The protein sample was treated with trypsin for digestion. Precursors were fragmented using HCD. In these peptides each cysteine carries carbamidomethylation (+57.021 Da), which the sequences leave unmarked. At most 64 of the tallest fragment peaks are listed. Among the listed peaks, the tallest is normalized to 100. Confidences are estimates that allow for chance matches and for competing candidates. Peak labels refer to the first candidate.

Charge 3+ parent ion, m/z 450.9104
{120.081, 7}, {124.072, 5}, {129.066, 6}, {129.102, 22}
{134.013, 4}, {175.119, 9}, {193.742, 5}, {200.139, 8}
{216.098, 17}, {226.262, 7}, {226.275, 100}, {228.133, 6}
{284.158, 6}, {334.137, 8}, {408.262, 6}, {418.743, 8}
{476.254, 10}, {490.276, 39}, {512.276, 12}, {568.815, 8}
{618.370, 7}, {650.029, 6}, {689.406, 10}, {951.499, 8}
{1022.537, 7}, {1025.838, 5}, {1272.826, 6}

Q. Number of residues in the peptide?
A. 12 residues long.

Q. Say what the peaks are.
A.
  120.081 imm. F
  175.119 y1+
  216.098 b2+
  334.137 internal-ADF
  418.743 y7++
  476.254 y8++
  490.276 y4+
  618.370 y5+
  689.406 y6+
  951.499 y8+
  1022.537 y9+

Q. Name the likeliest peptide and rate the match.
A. TNIADFAKPFAR, firm, 99%